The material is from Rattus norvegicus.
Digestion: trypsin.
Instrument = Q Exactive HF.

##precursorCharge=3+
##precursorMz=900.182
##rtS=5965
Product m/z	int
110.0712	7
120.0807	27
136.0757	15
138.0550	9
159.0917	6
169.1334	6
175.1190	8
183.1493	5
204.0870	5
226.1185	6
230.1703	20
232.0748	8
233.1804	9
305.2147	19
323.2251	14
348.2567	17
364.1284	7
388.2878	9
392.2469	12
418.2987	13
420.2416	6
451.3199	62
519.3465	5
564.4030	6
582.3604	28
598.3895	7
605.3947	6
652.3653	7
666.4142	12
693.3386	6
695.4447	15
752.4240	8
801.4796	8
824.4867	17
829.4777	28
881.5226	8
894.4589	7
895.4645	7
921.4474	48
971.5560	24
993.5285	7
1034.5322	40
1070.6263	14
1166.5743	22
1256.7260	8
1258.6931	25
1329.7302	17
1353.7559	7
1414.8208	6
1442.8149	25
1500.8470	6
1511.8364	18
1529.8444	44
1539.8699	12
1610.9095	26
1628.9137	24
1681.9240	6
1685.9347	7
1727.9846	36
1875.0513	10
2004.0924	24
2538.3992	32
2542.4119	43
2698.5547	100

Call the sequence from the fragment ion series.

The precursor sits at m/z 900.182 with charge 3+, so the neutral mass is 2697.524 Da.

In the y series, reading runs from the C-terminus and begins at water plus a proton (19.018):
y1 451.3199: +432.3021 = K(+304.21)
y2 582.3604: +131.0405 = M
y3 695.4447: +113.0843 = L/I
y4 824.4867: +129.0420 = E
y5 971.5560: +147.0693 = F
y6 1070.6263: +99.0703 = V
y8 1256.7260: +186.0997 = a gap that may be S + V (this step gives no order)
Beyond the last y ion, up to the whole peptide (MH+): 1441.81 = a gap, not read here

b ladder, starting at 1.007 for a proton, read from the N-terminus:
b? 1258.6931: +1257.6858 = a gap, not read here
b? 1329.7302: +71.0371 = A
b? 1442.8149: +113.0847 = L/I
b? 1529.8444: +87.0295 = S
b? 1628.9137: +99.0693 = V
b? 1727.9846: +99.0709 = V
b? 1875.0513: +147.0667 = F
b? 2004.0924: +129.0411 = E
Taking water and the last b ion from MH+ leaves 676.43 = a gap, not read here

Together the steps give (1257.6858 Da)ALSVVFELMK[+304.2071], with each open stretch written as its mass. Read L as L or I.

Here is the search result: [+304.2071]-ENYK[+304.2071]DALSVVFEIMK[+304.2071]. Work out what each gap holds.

1257.6858 Da is [+304.2071]-ENYK[+304.2071]D, whose residues add up to 1257.685.
Its calculated mass is 2697.523 Da, and the precursor gives 2697.524.

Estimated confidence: almost certain
Marked peaks:
- y1 +K[+304.2071], 451.3199
- y2 +M, 582.3604
- y3 +I, 695.4447
- y4 +E, 824.4867
- y5 +F, 971.5560
- y6 +V, 1070.6263
- y8 +SV, 1256.7260
- b5, 1258.6931
- b6 +A, 1329.7302
- b7 +L, 1442.8149
- b8 +S, 1529.8444
- b9 +V, 1628.9137
- b10 +V, 1727.9846
- b11 +F, 1875.0513
- b12 +E, 2004.0924
- b8-H2O, 1511.8364
- b9-H2O, 1610.9095
- a7, 1414.8208
- imm. F, 120.0807
- imm. Y, 136.0757
- whole tag, 305.2147